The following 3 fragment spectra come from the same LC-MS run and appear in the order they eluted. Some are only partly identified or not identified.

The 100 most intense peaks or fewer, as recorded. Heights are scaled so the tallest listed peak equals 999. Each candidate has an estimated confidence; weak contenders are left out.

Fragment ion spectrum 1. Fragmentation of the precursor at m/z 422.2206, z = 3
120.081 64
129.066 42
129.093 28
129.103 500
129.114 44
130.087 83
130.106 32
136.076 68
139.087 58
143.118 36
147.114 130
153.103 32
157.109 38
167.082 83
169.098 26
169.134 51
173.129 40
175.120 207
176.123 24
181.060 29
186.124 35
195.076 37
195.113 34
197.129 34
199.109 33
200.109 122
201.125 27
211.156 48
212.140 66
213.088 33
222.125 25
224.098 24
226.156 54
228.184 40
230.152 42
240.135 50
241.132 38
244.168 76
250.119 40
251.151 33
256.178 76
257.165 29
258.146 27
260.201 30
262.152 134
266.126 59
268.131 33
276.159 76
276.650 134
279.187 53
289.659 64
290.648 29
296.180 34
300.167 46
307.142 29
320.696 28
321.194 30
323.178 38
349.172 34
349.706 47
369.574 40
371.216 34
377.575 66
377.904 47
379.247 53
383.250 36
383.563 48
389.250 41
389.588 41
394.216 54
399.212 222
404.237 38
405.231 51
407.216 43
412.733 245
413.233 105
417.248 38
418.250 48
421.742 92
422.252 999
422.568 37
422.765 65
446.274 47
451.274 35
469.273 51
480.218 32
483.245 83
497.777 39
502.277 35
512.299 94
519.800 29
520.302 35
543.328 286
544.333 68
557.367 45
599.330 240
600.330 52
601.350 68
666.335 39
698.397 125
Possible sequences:
1. KTS[+79.9663]GLVSLHSR (0.95)
Peak assignments: y1 175.120, y2 262.152, y3 399.212, y3++ 200.109, y4 512.299, y5 599.330, y5++ 300.167, y6 698.397, y6++ 349.706, b2 230.152, b6 666.335, y1-H2O 157.109, y10-H3PO4++ 519.800, b2-H2O 212.140, b5-H3PO4 469.273, imm R 129.114, y1 isotope 176.123, y10-H3PO4++ isotope 520.302, y5 isotope 600.330

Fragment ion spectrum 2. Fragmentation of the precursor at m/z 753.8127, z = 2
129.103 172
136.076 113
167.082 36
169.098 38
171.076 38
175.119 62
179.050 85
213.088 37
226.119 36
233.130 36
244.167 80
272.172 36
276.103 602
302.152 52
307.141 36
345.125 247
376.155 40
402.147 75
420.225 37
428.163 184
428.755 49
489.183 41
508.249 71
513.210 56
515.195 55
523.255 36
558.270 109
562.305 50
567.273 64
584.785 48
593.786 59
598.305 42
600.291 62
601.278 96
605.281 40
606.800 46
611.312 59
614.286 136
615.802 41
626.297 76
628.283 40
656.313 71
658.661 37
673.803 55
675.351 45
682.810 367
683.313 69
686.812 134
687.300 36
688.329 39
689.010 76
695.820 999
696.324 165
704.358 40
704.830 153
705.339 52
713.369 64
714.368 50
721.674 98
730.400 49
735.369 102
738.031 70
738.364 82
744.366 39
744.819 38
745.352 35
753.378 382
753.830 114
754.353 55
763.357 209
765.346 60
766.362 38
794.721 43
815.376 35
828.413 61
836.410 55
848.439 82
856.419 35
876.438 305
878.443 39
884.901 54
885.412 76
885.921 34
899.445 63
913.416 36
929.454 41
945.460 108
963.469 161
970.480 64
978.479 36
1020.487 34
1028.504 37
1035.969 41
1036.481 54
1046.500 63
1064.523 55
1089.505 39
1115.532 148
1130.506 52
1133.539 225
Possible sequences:
1. YPDHLHISTS[+79.9663]PC[+57.0215] (0.99)
Peak assignments: y1 179.050, y2 276.103, b3 376.155, b4 513.210, b5 626.297, b6 763.357, b7 876.438, b8 963.469, b9 1064.523, y3-H3PO4 345.125, b6-H2O 745.352, b8-H2O 945.460, b10-H3PO4 1133.539, b10-H3PO4++ 567.273, b11-H3PO4++ 615.802, a2 233.130, a5 598.305, precursor-H3PO4++ 704.830, PDHLH internal 600.291, imm Y 136.076, precursor-H3PO4++ isotope 705.339

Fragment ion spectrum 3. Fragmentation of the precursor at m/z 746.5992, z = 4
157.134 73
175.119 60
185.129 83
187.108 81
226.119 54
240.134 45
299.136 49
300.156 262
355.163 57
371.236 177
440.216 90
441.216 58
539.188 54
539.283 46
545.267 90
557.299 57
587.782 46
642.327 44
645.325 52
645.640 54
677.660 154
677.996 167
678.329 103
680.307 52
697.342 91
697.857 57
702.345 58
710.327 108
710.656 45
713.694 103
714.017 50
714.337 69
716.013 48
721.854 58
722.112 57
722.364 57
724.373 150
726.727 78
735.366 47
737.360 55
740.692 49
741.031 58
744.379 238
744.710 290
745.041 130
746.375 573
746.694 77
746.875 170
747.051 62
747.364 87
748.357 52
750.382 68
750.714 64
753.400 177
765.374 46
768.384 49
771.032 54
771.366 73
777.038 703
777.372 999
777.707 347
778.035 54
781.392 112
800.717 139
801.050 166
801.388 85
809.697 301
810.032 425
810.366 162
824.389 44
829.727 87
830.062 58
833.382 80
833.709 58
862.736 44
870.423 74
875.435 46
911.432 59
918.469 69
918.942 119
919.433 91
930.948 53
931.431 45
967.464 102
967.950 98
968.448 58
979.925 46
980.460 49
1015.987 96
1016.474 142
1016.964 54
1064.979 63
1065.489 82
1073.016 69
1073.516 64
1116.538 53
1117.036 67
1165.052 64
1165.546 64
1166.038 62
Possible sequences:
1. LADVSAPSGGPPPPHS[+79.9663]PYSGPPSRGS[+79.9663]PVR (0.65)
2. LADVSAPSGGPPPPHS[+79.9663]PYSGPPS[+79.9663]RGSPVR (0.15)
3. LADVSAPSGGPPPPHSPYS[+79.9663]GPPSRGS[+79.9663]PVR (0.10)
Peak assignments, assuming the first: y1 175.119, y3 371.236, y10++ 545.267, y19++ 1064.979, y19+++ 710.327, y23+++ 809.697, y24+++ 833.382, b2 185.129, b3 300.156, b6 557.299, y16-H3PO4++ 870.423, y17-H3PO4++ 918.942, y18-H3PO4++ 967.464, y19-H3PO4++ 1015.987, y21-H3PO4++ 1073.016, y22-H3PO4++ 1116.538, y23-H3PO4++ 1165.052, b6-H2O 539.283, a2 157.134, precursor-H3PO4++++ 722.112, PSGG internal 299.136, y19+++ isotope 710.656, precursor-H3PO4++++ isotope 722.364, y23+++ isotope 810.032, y23+++ 2nd isotope 810.366, y24+++ isotope 833.709, y19++ isotope 1065.489, y21-H3PO4++ isotope 1073.516, y22-H3PO4++ isotope 1117.036, y23-H3PO4++ isotope 1165.546, y23-H3PO4++ 2nd isotope 1166.038

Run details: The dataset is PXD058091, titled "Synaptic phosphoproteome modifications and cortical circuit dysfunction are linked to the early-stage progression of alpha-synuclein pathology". The analysed material came from Mus musculus. Mice were injected in the cortex or striatum with mouse alpha-synuclein preformed fibrils (PFFs) or monomeric alpha-synuclein as control to model early synucleinopathy. Phosphoproteomics of sensorimotor cortex homogenates 3 months post-injection compares PFF- versus monomer-injected animals for each injection site. Conditions of this sample: strain: C57; material: sensorimotor cortex homogenate; treatment: alpha-synuclein preformed fibrils; time: 3 months post-injection; extract: phosphopeptide enrichment (PolyMAC). The enzyme used for digestion was trypsin. Note that the data were acquired on Orbitrap Fusion Lumos with HCD fragmentation.